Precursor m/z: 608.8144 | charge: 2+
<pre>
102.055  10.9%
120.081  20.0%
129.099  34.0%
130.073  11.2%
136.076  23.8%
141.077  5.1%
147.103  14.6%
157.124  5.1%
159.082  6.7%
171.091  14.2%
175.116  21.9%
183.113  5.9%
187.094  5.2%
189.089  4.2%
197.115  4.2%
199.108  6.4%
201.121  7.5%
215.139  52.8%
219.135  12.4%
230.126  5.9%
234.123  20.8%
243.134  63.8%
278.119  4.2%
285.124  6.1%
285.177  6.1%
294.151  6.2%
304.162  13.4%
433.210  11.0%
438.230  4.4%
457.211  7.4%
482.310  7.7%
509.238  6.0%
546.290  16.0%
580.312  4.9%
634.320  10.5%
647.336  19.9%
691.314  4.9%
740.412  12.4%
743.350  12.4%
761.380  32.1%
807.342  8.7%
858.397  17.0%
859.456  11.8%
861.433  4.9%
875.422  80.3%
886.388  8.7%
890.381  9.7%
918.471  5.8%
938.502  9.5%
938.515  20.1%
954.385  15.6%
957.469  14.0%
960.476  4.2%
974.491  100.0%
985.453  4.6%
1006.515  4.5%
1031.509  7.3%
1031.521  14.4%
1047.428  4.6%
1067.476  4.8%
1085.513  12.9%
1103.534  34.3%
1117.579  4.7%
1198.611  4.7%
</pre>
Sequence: IEVNNTLEER [secure, 99%]
Elemental formula: C50H85N15O20
Monoisotopic mass: 1215.6095 Da
Explained intensity: 48%
Peak annotations: 974.491: y8; 875.422: y7; 243.134: b2; 215.139: a2; 1103.534: y9; 761.380: y6; 647.336: y5; 858.397: y7-NH3; 546.290: y4; 957.469: y8-NH3; 304.162: y2; 102.055: Imm-E

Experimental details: Proteolysis was carried out with trypsin.